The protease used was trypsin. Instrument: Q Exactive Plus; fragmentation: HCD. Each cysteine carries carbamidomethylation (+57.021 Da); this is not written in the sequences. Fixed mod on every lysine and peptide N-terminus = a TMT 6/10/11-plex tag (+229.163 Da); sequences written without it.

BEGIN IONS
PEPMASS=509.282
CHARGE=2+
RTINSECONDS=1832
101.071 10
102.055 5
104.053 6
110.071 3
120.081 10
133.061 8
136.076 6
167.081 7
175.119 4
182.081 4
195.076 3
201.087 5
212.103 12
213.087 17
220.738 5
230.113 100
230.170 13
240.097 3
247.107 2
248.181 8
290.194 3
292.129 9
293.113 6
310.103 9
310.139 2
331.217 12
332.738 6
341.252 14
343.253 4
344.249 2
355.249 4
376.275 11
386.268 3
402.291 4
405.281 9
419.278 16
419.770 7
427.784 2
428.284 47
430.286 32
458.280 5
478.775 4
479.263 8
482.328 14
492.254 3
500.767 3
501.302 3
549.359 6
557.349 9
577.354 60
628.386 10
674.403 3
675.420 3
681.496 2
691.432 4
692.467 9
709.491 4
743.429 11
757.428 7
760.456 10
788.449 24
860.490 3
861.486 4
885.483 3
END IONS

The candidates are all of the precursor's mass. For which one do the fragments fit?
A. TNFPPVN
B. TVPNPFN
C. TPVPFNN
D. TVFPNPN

The answer is D. A count of matched b and y ions gives 2 for A, 3 for B, 3 for C and 7 for D.

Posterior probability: 99%
Peak identities: 120.08 [immonium F], 133.06 [y1], 212.10 [y2-H2O], 213.09 [y2-NH3], 230.11 [y2], 230.17 [whole tag], 331.22 [b1], 402.29 [a2], 430.29 [b2], 500.77 [p-NH3 2+], 549.36 [a3], 577.35 [b3], 674.40 [b4], 760.46 [a5], 788.45 [b5]